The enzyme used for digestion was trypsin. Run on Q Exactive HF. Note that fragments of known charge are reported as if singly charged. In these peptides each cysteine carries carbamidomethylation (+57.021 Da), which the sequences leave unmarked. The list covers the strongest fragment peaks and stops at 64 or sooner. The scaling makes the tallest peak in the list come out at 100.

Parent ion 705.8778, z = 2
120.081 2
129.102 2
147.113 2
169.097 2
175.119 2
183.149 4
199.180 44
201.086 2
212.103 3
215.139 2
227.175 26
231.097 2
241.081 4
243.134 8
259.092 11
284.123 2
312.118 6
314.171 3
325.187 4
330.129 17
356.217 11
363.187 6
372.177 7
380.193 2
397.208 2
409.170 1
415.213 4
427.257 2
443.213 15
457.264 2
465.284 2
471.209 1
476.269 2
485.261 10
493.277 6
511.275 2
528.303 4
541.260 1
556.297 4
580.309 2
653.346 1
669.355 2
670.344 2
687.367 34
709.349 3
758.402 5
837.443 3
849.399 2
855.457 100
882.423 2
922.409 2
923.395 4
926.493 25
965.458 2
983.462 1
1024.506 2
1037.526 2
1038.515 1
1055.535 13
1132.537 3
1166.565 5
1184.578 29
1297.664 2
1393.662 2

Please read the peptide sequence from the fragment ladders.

Charge 2+ and m/z 705.8778 put the neutral mass of the precursor at 1409.741 Da.

y ladder from the C-terminus, baseline water + proton = 19.018:
y1 147.113: +128.095 = K
y3 363.187: +216.074 = a gap (could be D + T, or E + S, in either order)
y4 476.269: +113.082 = L/I
y6 687.367: +211.098 = a gap (could be N + P, in either order)
y7 758.402: +71.035 = A
y8 855.457: +97.055 = P
y9 926.493: +71.036 = A
y10 1055.535: +129.042 = E
y11 1184.578: +129.043 = E
y12 1297.664: +113.086 = L/I
Between the last y ion and the whole peptide (MH+): 113.08 = L/I

We read the b series from the N-terminus, starting from a proton (1.007):
b2 227.175: +226.168 = tentatively L/I + L/I
b3 356.217: +129.042 = E
b4 485.261: +129.044 = E
b5 556.297: +71.036 = A
b6 653.346: +97.049 = P

Together the steps give LLEEAPA[211.098]L[216.074]K, with each open stretch written as its mass. L stands for leucine or isoleucine, which have the same mass.

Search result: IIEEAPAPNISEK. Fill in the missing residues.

- PN: calculated 211.096, observed 211.098
- SE: calculated 216.075, observed 216.074
The peptide's calculated mass is 1409.740 Da.

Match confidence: 99%
Explained peaks: y1-H2O (129.102) | y1 (147.113) | internal AP (169.097) | a2 (199.180) | internal EA (201.086) | internal PN (212.103) | internal IE-CO (215.139) | b2 (227.175) | internal EE-CO (231.097) | internal EE-H2O (241.081) | internal IE (243.134) | internal EE (259.092) | internal EEA-H2O (312.118) | internal PNI (325.187) | internal EEA (330.129) | b3 (356.217) | y3 (363.187) | internal IEE (372.177) | internal PAPN (380.193) | internal IEEA (443.213) | a4 (457.264) | y4 (476.269) | b4 (485.261) | internal PAPNI (493.277) | a5 (528.303) | internal PNISE (541.260) | b5 (556.297) | internal PAPNIS (580.309) | b6 (653.346) | y6-H2O (669.355) | y6-NH3 (670.344) | y6 (687.367) | y7 (758.402) | y8-H2O (837.443) | y8 (855.457) | y9 (926.493) | y10-H2O (1037.526) | y10-NH3 (1038.515) | y10 (1055.535) | y11-H2O (1166.565) | y11 (1184.578) | y12 (1297.664)